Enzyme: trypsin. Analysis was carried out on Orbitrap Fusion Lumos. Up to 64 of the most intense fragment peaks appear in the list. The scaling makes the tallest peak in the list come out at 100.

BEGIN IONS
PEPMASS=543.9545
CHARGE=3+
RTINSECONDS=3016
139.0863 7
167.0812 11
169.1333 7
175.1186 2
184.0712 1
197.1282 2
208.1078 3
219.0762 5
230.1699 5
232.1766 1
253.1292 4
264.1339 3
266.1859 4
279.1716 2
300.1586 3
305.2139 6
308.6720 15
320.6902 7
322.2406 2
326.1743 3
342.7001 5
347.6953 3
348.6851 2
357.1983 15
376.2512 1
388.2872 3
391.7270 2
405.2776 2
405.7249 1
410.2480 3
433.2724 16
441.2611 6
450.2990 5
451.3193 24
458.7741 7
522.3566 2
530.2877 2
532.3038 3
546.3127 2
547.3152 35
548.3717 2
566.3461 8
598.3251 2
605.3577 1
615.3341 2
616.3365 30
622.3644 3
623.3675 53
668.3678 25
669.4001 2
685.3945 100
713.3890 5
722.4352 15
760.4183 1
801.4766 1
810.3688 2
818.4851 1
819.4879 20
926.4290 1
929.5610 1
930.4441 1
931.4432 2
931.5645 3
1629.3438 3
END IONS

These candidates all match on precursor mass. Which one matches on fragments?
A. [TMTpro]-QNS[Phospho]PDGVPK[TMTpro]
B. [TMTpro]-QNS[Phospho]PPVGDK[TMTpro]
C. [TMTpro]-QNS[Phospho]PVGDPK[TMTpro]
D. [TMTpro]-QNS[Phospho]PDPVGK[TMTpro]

Final answer: B, [TMTpro]-QNS[Phospho]PPVGDK[TMTpro].

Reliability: near certain
Annotated peaks:
169.1333: internal-PV-CO
197.1282: internal-PV
305.2139: intact tag
405.2776: a1+
410.2480: y5++
433.2724: b1+
451.3193: y1+
458.7741: y6++
530.2877: b2-NH3+
547.3152: b2+
566.3461: y2+
605.3577: y3-H2O+
616.3365: b3-H3PO4+
623.3675: y3+
713.3890: b4-H3PO4+
722.4352: y4+
801.4766: y5-H2O+
819.4879: y5+